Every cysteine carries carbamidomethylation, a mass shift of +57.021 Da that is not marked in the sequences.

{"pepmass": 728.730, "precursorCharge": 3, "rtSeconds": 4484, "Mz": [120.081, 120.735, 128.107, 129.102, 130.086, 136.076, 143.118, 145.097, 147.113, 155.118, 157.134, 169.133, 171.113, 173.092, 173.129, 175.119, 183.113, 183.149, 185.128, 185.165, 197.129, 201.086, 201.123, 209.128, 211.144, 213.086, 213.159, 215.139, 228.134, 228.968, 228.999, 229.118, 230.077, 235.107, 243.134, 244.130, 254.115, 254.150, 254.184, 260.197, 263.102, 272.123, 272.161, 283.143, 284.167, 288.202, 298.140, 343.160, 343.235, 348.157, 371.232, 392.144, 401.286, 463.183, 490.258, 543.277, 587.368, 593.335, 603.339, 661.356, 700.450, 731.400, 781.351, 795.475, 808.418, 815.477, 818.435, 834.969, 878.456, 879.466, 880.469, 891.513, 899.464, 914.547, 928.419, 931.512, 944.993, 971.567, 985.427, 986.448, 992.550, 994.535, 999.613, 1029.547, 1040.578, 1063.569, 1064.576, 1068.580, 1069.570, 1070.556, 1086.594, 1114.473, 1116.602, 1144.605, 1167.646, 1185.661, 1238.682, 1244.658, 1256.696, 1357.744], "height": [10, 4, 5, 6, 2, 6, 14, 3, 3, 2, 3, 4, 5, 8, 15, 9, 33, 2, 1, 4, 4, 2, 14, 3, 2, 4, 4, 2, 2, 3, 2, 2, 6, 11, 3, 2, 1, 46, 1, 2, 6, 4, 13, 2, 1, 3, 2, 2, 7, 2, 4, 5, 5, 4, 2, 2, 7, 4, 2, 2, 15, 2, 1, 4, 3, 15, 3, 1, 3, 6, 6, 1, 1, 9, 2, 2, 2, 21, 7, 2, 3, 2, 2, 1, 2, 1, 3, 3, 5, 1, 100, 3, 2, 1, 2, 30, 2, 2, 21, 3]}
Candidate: VPVTDEELKEILSQIAGQSK [90%]
Cleavages seen: 8 of 19
Precursor neutral mass: 2183.168 Da
Order taken from the database: V1-P2, T4-I11, A16-S19
Assigned peaks:
  147.113 y1
  490.258 y5
  603.339 y6
  731.400 y7
  818.435 y8
  931.512 y9
  944.993 y17++
  994.535 y18++
  197.129 b2
  129.102 y1-H2O
  130.086 y1-NH3
  173.092 y3-NH3++
  169.133 a2

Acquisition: Sample details: organism: Metallosphaera javensis and Candidatus Micrarchaeota ARM-1; material: whole cells; treatment: co-culture with symbiont ARM-1. Proteins were proteolysed with trypsin. The measurements used Orbitrap Exploris 480 as the mass spectrometer and HCD for fragmentation.